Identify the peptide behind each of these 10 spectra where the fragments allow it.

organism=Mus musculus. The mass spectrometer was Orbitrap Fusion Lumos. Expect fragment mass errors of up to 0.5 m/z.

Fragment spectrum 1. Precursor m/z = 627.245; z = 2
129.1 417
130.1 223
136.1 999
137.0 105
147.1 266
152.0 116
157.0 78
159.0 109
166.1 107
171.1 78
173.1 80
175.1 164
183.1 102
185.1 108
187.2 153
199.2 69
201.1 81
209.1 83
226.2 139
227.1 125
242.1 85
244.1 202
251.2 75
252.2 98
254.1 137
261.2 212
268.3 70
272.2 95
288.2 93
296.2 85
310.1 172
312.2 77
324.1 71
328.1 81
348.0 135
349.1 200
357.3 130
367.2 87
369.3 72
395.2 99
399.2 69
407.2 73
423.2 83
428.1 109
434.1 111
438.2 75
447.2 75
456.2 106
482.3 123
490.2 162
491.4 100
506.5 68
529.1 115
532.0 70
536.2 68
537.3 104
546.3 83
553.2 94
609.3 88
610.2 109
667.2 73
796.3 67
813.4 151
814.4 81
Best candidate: KDS(ph)AQGFPS(ph)R as its M+1 isotope - very strong, 99%
Chemical formula: C46H75N15O22P2; Cleavages seen: 4 of 9; Protein: Protein piccolo (Pclo, Q9QYX7)
Ion assignments:
157.0	y(1)-H2O
175.1	y(1)
226.2	b(2)-H2O
244.1	b(2) or y(2)-H3PO4
324.1	y(2)-H2O
407.2	b(8)-H3PO4++
482.3	b(4)
610.2	b(5)
667.2	b(6)
796.3	b(7)-H2O
813.4	b(8)-H3PO4

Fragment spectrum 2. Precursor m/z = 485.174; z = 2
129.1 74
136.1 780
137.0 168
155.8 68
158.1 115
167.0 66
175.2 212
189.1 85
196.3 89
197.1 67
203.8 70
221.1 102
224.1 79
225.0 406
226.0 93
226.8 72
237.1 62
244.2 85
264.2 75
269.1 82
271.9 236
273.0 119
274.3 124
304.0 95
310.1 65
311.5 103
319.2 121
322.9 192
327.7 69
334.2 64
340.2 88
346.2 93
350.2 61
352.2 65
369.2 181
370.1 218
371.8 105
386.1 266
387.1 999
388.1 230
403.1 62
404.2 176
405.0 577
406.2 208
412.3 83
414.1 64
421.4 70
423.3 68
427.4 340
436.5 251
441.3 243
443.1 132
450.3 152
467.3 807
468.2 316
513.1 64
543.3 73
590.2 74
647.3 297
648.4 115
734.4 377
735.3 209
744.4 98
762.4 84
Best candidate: HSGS(ph)DSSGR - weak, 60%; else HSGSDS(ph)SGR - very weak, 35%
Protein: Arginine/serine-rich protein PNISR (Pnisr, A2AJT4)
Ion assignments, taking the likeliest candidate:
158.1	y(1)-NH3
175.2	y(1)
203.8	y(4)++
225.0	b(2)
264.2	b(3)-H2O
319.2	y(3)
590.2	y(6)-H3PO4
647.3	y(7)-H3PO4
648.4	y(7)-H3PO4 isotope
734.4	y(8)-H3PO4
735.3	y(8)-H3PO4 isotope

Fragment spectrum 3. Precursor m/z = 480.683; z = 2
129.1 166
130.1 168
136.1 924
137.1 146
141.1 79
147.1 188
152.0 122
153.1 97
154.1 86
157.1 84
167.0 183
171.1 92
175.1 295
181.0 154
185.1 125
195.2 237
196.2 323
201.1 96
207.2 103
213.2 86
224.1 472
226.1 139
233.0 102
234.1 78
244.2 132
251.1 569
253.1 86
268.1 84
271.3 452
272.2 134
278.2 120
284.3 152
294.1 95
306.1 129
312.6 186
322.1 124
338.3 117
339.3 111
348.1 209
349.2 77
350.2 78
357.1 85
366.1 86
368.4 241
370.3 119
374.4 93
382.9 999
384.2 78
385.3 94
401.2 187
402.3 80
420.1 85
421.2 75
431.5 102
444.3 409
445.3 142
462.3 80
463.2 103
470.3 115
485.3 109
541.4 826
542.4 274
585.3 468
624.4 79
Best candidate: T(ph)GT(ph)ASVHK - very strong, 98%
Chemical formula: C33H59N11O18P2; Cleavages seen: 4 of 7; Protein: Mediator of RNA polymerase II transcription subunit 14 (Med14, A2ABV5)
Ion assignments:
129.1	y(1)-H2O
141.1	b(2)-H3PO4
147.1	y(1)
271.3	y(5)++
284.3	y(2)
322.1	b(3)-H3PO4
420.1	b(3)
470.3	y(4)
541.4	y(5)
542.4	y(5) isotope
624.4	y(6)-H3PO4

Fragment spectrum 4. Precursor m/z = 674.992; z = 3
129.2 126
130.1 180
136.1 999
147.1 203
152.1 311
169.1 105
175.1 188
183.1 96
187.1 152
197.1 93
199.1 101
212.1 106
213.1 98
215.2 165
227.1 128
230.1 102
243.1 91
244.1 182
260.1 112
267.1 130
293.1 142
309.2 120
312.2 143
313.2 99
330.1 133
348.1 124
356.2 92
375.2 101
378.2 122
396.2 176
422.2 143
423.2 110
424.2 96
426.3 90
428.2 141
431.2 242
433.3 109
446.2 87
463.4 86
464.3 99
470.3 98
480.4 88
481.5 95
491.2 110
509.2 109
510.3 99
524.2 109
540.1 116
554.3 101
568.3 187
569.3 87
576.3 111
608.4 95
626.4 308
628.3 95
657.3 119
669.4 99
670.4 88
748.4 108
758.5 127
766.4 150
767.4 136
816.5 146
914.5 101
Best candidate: EHELVTGLTQFDLQS(ph)PK as its M+1 isotope - very strong, 98%
Chemical formula: C86H137N22O32P; Cleavages seen: 9 of 16; Protein: FH2 domain-containing protein 1 (Fhdc1, Q3ULZ2)
Ion assignments:
130.1	y(1)-NH3
147.1	y(1)
244.1	y(2)
267.1	b(2)
378.2	b(3)-H2O
396.2	b(3)
491.2	b(4)-H2O or b(9)++
509.2	b(4)
554.3	y(5)-H3PO4
608.4	b(5) or y(11)-H3PO4++
657.3	y(11)++
748.4	b(7)-H2O or y(13)-H2O++
766.4	b(7)
767.4	y(6)
816.5	y(7)-H3PO4
914.5	y(7)

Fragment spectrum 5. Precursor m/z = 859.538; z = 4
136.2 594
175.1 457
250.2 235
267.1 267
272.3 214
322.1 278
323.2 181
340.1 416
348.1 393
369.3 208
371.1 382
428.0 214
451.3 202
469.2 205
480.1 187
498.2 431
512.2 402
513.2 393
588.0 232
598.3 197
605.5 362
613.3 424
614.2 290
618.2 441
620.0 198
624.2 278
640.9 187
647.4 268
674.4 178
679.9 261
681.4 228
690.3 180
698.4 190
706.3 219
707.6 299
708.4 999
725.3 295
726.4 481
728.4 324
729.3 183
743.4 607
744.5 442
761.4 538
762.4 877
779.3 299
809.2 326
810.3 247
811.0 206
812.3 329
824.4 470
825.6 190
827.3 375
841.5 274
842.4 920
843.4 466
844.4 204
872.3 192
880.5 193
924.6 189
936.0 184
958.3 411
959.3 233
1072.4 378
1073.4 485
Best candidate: SDHEDNEPS(ph)DEDQHS(ph)GSEAHNDDDDEGHR - very weak, 35%; else SDHEDNEPS(ph)DEDQHSGS(ph)EAHNDDDDEGHR - very weak, 30%; else SDHEDNEPSDEDQHS(ph)GS(ph)EAHNDDDDEGHR - very weak, 30%
Protein: RNA polymerase-associated protein LEO1 (Leo1, Q5XJE5)
Ion assignments, taking the likeliest candidate:
175.1	y(1) or a(2)
322.1	b(3)-H2O
340.1	b(3)
369.3	y(3)
469.2	b(4)
498.2	y(4)
613.3	y(5)
620.0	y(16)+++
640.9	y(11)++
647.4	b(16)+++
698.4	b(6)
728.4	y(6)
729.3	y(6) isotope
809.2	b(14)-H3PO4++ or b(7)-H2O
827.3	b(7)
880.5	y(16)-H3PO4++
958.3	y(8)
959.3	y(8) isotope
1072.4	y(9)

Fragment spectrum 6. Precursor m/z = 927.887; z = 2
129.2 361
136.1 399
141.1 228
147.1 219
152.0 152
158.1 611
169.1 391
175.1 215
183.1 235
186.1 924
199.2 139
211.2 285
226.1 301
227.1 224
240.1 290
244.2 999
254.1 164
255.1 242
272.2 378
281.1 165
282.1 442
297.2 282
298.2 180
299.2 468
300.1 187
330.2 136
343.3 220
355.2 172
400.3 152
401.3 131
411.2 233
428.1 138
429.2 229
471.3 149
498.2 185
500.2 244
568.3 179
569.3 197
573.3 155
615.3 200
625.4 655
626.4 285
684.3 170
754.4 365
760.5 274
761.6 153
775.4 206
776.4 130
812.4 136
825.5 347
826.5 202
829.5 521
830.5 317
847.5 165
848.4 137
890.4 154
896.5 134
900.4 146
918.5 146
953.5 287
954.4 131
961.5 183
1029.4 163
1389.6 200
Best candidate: NAIPSDS(ph)EADSDTEVPK - moderate, 80%; else NAIPS(ph)DSEADSDTEVPK - very weak, 15%
Protein: RNA polymerase-associated protein LEO1 (Leo1, Q5XJE5)
Ion assignments, taking the likeliest candidate:
129.2	y(1)-H2O
147.1	y(1)
158.1	a(2)
169.1	b(2)-NH3
186.1	b(2)
226.1	y(2)-H2O
244.2	y(2)
281.1	b(3)-H2O
282.1	b(3)-NH3
299.2	b(3)
343.3	y(3)
573.3	y(5)
775.4	y(7)
776.4	y(7) isotope
890.4	y(8)
961.5	y(9)

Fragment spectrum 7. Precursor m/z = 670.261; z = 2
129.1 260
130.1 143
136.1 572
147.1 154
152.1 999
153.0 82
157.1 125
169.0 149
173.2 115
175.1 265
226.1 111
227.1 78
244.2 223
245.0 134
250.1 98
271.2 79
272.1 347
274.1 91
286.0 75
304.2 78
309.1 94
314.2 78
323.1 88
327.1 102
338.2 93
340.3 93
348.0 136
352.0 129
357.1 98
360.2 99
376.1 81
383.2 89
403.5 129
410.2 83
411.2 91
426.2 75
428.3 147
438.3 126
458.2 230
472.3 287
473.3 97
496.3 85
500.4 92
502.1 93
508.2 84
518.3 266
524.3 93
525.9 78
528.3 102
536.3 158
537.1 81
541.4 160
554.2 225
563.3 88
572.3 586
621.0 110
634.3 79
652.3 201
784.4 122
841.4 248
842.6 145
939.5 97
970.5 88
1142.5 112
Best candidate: VGDEGNES(ph)PAER - very strong, 99%
Chemical formula: C49H79N16O26P; Cleavages seen: 8 of 11; Protein: F-box only protein 9 (Fbxo9, Q8BK06)
Ion assignments:
129.1	a(2)
157.1	b(2)
175.1	y(1)
244.2	a(3)
272.1	b(3)
286.0	y(2)-H2O
304.2	y(2)
383.2	b(4)-H2O
458.2	b(5)
472.3	y(4)
473.3	y(4) isotope
525.9	y(9)-H2O++
541.4	y(5)-H3PO4
554.2	b(6)-H2O
572.3	b(6)
784.4	y(7)-H3PO4
841.4	y(8)-H3PO4
842.6	y(8)-H3PO4 isotope
939.5	y(8)
970.5	y(9)-H3PO4
1142.5	y(11)-H3PO4

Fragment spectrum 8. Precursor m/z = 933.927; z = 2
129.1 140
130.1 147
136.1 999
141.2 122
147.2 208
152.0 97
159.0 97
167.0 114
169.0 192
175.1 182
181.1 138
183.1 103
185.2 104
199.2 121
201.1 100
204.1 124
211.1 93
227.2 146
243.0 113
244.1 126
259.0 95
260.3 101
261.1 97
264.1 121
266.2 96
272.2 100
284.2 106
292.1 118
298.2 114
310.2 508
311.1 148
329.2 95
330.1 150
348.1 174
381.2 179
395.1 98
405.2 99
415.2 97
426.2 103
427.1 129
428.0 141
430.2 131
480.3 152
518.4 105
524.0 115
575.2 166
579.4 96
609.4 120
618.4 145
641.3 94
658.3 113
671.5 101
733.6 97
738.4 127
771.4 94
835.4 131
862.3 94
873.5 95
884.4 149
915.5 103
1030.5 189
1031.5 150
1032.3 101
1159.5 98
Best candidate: T(ph)PEAVEEPAEDTSGIIK as its M+1 isotope - very strong, 99%
Chemical formula: C76H125N18O34P; Cleavages seen: 8 of 16; Protein: tRNA-dihydrouridine(20) synthase [NAD(P)+]-like (Dus2, Q9D7B1)
Ion assignments:
129.1	y(1)-H2O
130.1	y(1)-NH3
147.2	y(1)
181.1	b(2)-H3PO4
260.3	y(2)
310.2	b(3)-H3PO4
381.2	b(4)-H3PO4
430.2	y(4)
480.3	b(5)-H3PO4
609.4	b(6)-H3PO4
618.4	y(6)
733.6	y(7)
738.4	b(7)-H3PO4
835.4	b(8)-H3PO4
862.3	y(8)
915.5	y(9)-H2O or b(8)-H2O
1030.5	y(10)
1031.5	y(10) isotope
1159.5	y(11)

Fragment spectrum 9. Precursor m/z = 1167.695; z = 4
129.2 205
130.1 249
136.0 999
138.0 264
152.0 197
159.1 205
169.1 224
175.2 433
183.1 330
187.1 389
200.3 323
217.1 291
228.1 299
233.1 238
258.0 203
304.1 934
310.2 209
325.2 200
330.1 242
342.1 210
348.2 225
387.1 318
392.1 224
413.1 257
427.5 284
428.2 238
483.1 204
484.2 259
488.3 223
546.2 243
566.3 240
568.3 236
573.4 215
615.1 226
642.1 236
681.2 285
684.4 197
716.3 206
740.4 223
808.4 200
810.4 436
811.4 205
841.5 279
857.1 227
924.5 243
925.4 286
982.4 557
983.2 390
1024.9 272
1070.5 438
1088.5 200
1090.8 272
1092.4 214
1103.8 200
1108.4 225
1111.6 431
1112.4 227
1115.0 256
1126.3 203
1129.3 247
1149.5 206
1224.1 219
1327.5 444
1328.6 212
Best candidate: none found

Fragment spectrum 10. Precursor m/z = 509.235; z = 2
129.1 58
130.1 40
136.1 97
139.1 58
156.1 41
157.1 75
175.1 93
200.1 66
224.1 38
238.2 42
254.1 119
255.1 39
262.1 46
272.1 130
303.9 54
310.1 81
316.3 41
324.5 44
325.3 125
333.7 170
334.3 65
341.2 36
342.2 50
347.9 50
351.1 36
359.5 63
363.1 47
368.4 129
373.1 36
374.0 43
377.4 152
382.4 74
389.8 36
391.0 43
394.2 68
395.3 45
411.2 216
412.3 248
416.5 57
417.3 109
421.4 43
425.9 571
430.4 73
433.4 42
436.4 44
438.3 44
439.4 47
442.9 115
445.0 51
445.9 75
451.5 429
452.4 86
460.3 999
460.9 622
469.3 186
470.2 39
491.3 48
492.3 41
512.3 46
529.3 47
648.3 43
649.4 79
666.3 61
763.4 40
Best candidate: S(ph)PSHTRPR - strong, 90%; else SPS(ph)HTRPR - very weak, 10%
Chemical formula: C38H65N16O15P; Cleavages seen: 6 of 7; Protein: Serine/arginine repetitive matrix protein 1 (Srrm1, Q52KI8)
Ion assignments, taking the likeliest candidate:
157.1	y(1)-H2O
175.1	y(1)
254.1	b(3)-H3PO4 or y(2)-H2O
272.1	y(2)
333.7	y(5)++
368.4	y(6)-H2O++
377.4	y(6)++
391.0	b(4)-H3PO4
411.2	y(3)-NH3
425.9	y(7)++
460.3	prec-H3PO4++
512.3	y(4)-NH3
529.3	y(4)
649.4	y(5)-NH3
666.3	y(5)